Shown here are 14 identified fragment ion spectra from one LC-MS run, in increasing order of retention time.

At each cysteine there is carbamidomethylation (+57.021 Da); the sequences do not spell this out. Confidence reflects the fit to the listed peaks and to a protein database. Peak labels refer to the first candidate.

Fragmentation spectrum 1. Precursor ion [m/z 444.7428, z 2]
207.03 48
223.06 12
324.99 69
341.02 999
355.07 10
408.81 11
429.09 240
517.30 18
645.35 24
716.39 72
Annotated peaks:
mz,ion
517.30,y4
645.35,y5
716.39,y6
Peptide candidates:
1) ATAQLQEK (probable)

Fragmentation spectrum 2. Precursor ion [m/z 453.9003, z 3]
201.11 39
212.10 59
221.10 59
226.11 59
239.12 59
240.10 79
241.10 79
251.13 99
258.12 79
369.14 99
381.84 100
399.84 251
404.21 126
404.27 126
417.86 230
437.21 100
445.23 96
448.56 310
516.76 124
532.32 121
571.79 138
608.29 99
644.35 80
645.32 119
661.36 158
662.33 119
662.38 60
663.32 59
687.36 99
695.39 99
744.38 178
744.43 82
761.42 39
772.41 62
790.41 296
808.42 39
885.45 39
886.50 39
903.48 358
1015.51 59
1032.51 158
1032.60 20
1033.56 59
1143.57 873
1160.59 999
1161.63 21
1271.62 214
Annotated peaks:
mz,ion
404.27,y3
532.32,y4
661.36,y5
790.41,y6
903.48,y7
516.76,y8^2
1160.59,y9
644.35,y5-NH3
772.41,y6-H2O
1015.51,y8-NH3
1143.57,y9-NH3
571.79,y9-H2O^2
1271.62,y10-NH3
Peptide candidates:
1) AQQELEEQTRK (secure)

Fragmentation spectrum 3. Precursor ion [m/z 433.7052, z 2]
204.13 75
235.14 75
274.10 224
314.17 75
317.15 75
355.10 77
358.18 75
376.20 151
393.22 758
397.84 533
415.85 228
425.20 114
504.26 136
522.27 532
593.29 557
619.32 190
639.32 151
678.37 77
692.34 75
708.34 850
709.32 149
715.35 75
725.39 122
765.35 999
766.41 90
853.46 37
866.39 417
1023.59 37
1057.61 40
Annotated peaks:
mz,ion
393.22,y3
522.27,y4
593.29,y5
708.34,y6
765.35,y7
274.10,b3
376.20,y3-NH3
504.26,y4-H2O
Peptide candidates:
1) TGDAEFAR (secure)

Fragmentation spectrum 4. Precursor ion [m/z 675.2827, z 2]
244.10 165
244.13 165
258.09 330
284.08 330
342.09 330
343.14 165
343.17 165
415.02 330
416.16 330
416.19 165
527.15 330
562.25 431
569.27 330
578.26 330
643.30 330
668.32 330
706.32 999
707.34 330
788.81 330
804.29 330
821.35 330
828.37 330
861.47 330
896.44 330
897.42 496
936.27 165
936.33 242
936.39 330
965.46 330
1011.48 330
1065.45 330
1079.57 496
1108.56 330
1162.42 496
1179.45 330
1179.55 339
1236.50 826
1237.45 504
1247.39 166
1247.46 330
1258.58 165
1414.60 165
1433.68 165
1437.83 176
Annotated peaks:
mz,ion
578.26,y4
706.32,y5
821.35,y6
1179.45,y9
1162.42,y9-NH3
Peptide candidates:
1) IGNEDDQGWCR (probable)

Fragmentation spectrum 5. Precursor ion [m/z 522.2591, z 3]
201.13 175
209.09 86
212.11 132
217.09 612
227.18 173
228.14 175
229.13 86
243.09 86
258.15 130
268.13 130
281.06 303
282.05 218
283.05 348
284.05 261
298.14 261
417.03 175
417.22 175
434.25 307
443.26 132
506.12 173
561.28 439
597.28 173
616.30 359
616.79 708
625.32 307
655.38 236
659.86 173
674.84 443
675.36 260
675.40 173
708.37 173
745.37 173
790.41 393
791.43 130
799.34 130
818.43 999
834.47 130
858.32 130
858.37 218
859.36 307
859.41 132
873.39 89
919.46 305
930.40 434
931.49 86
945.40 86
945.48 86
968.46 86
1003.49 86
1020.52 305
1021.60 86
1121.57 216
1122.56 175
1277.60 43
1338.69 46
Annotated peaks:
mz,ion
434.25,y3
675.40,y5
919.46,y7
1020.52,y8
1121.57,y9
561.28,y9^2
625.32,y10^2
674.84,y11^2
417.22,y3-NH3
1003.49,y8-NH3
616.30,y10-H2O^2
616.79,y10-NH3^2
298.14,b3-H2O
Peptide candidates:
1) DTVQTTEDQIMKR (secure)

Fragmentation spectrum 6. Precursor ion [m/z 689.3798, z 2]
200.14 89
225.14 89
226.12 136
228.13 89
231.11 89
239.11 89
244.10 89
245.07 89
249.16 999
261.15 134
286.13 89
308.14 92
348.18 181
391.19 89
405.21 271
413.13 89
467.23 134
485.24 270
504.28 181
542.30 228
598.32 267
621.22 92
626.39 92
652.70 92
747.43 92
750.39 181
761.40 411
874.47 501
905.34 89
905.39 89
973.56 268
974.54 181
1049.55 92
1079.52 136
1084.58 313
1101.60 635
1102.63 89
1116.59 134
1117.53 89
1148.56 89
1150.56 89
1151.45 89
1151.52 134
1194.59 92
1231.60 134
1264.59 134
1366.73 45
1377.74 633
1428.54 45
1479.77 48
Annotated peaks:
mz,ion
261.15,y2
348.18,y3
485.24,y4
598.32,y5
761.40,y6
874.47,y7
973.56,y8
1101.60,y9
405.21,b3
504.28,b4
467.23,y4-H2O
1084.58,y9-NH3
542.30,y9-H2O^2
249.16,a2
1377.74,precursor
200.14,int(QV-CO)
228.13,int(QV)
Peptide candidates:
1) YIQVIYLHSNK (secure)

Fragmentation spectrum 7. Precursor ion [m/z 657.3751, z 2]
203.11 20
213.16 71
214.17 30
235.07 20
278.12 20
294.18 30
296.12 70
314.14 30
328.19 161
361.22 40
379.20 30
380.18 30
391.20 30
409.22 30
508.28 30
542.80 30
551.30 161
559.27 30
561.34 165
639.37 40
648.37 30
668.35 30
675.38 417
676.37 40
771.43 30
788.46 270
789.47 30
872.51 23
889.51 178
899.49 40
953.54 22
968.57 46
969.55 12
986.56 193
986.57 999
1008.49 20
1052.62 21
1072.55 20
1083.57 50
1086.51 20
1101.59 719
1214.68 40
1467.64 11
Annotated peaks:
mz,ion
361.22,y3
561.34,y5
675.38,y6
788.46,y7
889.51,y8
986.57,y9
1101.59,y10
551.30,y10^2
1214.68,y11
213.16,b2
328.19,b3
639.37,b6
953.54,b9
771.43,y7-NH3
968.57,y9-H2O
969.55,y9-NH3
1083.57,y10-H2O
508.28,b5-H2O
648.37,precursor-H2O^2
296.12,int(DPT-H2O)
314.14,int(DPT)
Peptide candidates:
1) VIDPTINSLSVR (secure)

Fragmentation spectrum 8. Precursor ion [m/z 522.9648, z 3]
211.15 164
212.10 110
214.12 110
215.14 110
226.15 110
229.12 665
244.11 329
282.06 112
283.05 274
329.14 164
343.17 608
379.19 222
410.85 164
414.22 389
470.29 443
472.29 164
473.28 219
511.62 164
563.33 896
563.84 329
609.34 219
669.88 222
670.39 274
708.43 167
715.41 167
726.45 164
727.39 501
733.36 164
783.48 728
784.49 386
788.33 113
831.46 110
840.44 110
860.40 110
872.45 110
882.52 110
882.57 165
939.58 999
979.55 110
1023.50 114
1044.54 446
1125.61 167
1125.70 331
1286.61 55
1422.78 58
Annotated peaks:
mz,ion
726.45,y7
783.48,y8
939.58,y10
470.29,y10^2
563.33,y11^2
669.88,y13^2
727.39,y14^2
343.17,b3
214.12,int(GVG)
329.14,int(DNV)
Peptide candidates:
1) LDNVWGVGGGLRPVK (probable)

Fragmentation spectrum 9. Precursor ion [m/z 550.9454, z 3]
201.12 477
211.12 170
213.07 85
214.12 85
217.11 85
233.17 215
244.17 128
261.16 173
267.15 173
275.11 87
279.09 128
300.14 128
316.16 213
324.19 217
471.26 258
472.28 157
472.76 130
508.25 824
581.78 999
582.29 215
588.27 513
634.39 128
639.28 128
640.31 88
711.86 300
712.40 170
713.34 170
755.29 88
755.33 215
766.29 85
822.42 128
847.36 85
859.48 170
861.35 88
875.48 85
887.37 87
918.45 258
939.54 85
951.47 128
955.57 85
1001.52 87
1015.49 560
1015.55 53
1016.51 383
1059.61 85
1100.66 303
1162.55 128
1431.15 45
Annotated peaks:
mz,ion
261.16,y2
588.27,y5
918.45,y8
1015.49,y9
508.25,y9^2
1162.55,y10
581.78,y10^2
711.86,y12^2
324.19,b3-H2O
471.26,b4-H2O
300.14,int(PAM)
316.16,int(FPA)
640.31,int(PAMKPD)
Peptide candidates:
1) EVLFFPAMKPDDNK (probable)

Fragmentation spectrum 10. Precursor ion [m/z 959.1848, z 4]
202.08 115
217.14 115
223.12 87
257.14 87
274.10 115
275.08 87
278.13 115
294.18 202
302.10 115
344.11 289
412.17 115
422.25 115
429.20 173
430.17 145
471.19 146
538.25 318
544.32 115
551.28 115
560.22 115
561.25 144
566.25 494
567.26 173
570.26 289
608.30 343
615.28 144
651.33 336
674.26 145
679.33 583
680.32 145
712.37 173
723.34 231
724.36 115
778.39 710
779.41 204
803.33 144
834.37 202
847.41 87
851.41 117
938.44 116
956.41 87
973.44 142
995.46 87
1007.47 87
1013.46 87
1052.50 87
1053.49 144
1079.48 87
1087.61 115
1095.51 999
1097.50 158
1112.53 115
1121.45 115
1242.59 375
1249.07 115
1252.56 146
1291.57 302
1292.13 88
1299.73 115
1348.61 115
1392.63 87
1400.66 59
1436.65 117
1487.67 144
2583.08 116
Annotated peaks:
mz,ion
294.18,y2
422.25,y3
551.28,y4
608.30,y5
723.34,y6
1095.51,y9
1242.59,y10
1436.65,y12
847.41,y14^2
1291.57,y23^2
1052.50,y28^3
566.25,b5
679.33,b6
778.39,b7
938.44,b8
570.26,b10^2
834.37,y7-NH3
561.25,b10-H2O^2
275.08,int(CN)
302.10,int(GDE)
Peptide candidates:
1) FSHGHIVCNSLSGGSWGDELKEGHFPFQDGEQFK (probable)

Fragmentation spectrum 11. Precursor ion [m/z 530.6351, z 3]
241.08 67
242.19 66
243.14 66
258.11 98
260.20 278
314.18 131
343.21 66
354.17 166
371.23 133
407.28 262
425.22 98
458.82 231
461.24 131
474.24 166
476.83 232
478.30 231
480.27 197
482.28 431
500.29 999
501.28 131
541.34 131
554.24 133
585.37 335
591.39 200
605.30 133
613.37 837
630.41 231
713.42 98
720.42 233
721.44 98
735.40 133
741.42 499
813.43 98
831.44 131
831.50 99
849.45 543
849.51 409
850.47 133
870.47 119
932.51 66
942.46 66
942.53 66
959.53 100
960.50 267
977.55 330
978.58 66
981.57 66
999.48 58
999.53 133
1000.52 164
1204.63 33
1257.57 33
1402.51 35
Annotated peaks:
mz,ion
260.20,y2
407.28,y3
478.30,y4
591.39,y5
720.42,y6
977.55,y8
500.29,b4
613.37,b5
741.42,b6
371.23,b6^2
870.47,b7
999.53,b8
242.19,y2-H2O
959.53,y8-H2O
960.50,y8-NH3
480.27,y8-H2O^2
482.28,b4-H2O
258.11,int(QE)
Peptide candidates:
1) RIETLQEEIAFLK (secure)

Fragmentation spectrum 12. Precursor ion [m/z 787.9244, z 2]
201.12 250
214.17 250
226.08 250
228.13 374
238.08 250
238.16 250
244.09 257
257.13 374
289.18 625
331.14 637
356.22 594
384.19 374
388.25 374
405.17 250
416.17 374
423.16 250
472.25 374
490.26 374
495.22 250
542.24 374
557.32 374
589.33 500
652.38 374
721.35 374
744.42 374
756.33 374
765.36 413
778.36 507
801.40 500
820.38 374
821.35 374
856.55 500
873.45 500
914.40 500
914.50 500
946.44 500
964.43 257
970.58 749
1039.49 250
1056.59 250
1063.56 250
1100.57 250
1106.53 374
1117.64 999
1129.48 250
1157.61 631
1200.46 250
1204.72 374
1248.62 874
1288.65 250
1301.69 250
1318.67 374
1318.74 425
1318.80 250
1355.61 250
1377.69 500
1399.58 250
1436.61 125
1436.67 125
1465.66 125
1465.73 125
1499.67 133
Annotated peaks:
mz,ion
289.18,y3
388.25,y4
856.55,y8
970.58,y9
1117.64,y10
1318.74,y12
257.13,b3
201.12,y2-NH3
1301.69,y12-NH3
Peptide candidates:
1) AGQNSFNLELIVAAK (probable)

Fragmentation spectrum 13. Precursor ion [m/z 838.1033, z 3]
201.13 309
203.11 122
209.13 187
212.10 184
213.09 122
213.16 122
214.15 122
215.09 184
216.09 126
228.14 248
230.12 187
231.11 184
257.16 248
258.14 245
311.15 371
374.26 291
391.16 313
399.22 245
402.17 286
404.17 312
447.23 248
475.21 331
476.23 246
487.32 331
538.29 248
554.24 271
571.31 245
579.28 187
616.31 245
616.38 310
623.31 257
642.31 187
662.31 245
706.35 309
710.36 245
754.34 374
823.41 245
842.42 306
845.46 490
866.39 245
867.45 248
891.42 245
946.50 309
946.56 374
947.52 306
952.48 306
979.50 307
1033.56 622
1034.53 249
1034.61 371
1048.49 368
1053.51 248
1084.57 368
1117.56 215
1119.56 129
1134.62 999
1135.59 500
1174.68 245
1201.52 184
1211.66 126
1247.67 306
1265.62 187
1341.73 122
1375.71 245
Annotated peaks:
mz,ion
487.32,y4
616.38,y5
845.46,y7
1033.56,y9
1134.62,y10
1247.67,y11
623.31,b5
979.50,b8
1265.62,b11
257.16,y2-H2O
258.14,y2-NH3
1117.56,y10-NH3
1048.49,b9-H2O
1119.56,b10-H2O
391.16,int(FQD)
Peptide candidates:
1) LAQYFQDLSAQLTSTTQELVQK (probable)

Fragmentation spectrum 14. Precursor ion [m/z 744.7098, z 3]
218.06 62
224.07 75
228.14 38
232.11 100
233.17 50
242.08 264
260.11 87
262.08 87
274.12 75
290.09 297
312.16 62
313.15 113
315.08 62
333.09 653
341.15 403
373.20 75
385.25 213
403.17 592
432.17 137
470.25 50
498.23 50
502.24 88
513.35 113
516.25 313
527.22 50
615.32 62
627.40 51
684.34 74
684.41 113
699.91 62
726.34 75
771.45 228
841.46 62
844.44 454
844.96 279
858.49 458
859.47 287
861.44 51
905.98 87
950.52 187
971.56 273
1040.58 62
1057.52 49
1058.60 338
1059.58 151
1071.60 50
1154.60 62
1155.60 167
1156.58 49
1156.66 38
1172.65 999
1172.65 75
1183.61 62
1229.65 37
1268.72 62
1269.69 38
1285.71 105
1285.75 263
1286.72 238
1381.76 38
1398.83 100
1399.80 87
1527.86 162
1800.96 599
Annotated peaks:
mz,ion
385.25,y3
513.35,y4
627.40,y5
684.41,y6
771.45,y7
858.49,y8
971.56,y9
1058.60,y10
1172.65,y11
1285.71,y12
1398.83,y13
699.91,y13^2
1527.86,y14
844.44,y15^2
1800.96,y16
950.52,y17^2
333.09,b3
841.46,y8-NH3
1040.58,y10-H2O
1155.60,y11-NH3
1381.76,y13-NH3
315.08,b3-H2O
527.22,b5-H2O
218.06,int(GC)
274.12,int(LC)
502.24,int(VLCE)
516.25,int(LCEL)
Peptide candidates:
1) DGCVLCELINSLSSGNKPIR (secure)

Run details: The biological material was derived from Oncorhynchus mykiss. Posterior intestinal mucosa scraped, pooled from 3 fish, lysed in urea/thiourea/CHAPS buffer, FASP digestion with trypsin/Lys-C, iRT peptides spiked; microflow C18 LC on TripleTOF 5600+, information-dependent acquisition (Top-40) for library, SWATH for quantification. Conditions of this sample: material: posterior intestinal mucosa; treatment: mock exposure (sterile tryptic soya broth); time: 3 days post exposure; extract: FASP tryptic digest. Protease: trypsin. Spectra from TripleTOF 5600.